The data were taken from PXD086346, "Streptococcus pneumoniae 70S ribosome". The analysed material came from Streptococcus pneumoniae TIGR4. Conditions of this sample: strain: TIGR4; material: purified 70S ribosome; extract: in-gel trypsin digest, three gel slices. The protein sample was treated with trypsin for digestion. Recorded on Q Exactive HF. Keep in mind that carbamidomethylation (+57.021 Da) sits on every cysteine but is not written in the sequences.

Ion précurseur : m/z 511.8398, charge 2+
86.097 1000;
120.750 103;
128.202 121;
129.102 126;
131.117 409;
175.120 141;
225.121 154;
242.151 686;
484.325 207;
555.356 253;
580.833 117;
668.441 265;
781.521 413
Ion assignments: y1 = 175.120; y4 = 484.325; y5 = 555.356; y6 = 668.441; y7 = 781.521; b2 = 242.151; b2-NH3 = 225.121; imm(L/I) = 86.097
Possible identities:
  LQILAPVIR (99%)
Molecular formula: C48H87N13O11; Mass error: +0.2 ppm; Matched intensity: 78%; Bonds covered: 5 of 8; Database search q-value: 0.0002; From protein: UvrABC system protein A (uvrA, P63384); Taxon: Streptococcus pneumoniae; Measured neutral mass: 1021.665 Da